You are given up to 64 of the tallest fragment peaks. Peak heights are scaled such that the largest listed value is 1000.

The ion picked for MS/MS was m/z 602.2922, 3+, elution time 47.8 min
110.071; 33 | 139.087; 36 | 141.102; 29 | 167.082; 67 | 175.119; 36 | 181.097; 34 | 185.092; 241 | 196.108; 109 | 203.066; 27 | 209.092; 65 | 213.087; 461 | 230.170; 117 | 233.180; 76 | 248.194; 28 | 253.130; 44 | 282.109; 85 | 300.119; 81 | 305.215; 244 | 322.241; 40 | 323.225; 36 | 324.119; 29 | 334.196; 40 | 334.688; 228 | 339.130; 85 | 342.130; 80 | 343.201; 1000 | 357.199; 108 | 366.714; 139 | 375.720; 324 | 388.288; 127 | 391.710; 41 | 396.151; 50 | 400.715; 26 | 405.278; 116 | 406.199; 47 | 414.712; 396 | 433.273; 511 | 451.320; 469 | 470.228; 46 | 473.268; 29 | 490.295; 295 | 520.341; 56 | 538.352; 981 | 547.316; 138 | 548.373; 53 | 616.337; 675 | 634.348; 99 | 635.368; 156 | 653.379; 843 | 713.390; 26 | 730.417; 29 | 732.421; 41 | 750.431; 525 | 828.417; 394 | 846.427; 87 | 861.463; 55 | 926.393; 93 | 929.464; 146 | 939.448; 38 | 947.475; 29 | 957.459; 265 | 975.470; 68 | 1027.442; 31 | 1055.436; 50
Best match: [+304.2071]-QGGS[+79.9663]PDEPDSK[+304.2071], probability 99%
Modified residues: a TMTpro tag on the N-terminus, phosphorylation on S4 and a TMTpro tag on K11
Precursor error: +0.6 ppm
Matched intensity: 68%
Cleavages seen: 8 of 10
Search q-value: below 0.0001
Species: Homo sapiens
Measured neutral mass: 1803.855 Da
Order taken from the database: S4-D6
Labelled peaks: 185.092 is PD-CO internal; 203.066 is DS internal; 213.087 is PD internal; 282.109 is PDS-H2O internal; 300.119 is PDS internal; 305.215 is intact tag; 324.119 is PDE-H2O internal; 342.130 is PDE internal; 366.714 is y4-H2O++; 375.720 is y4++; 405.278 is a1; 433.273 is b1; 451.320 is y1; 473.268 is b2-NH3; 490.295 is b2; 520.341 is y2-H2O; 538.352 is y2; 547.316 is b3; 616.337 is b4-H3PO4; 635.368 is y3-H2O; 653.379 is y3; 713.390 is b5-H3PO4; 732.421 is y4-H2O; 750.431 is y4; 828.417 is b6-H3PO4; 861.463 is y5-H2O; 926.393 is b6; 957.459 is b7-H3PO4; 1027.442 is a7; 1055.436 is b7

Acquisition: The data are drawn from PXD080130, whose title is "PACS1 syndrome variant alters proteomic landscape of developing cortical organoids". Organism(s): Homo sapiens. Digestion of the proteins employed trypsin. MS/MS on Orbitrap Fusion Lumos, fragmentation by HCD.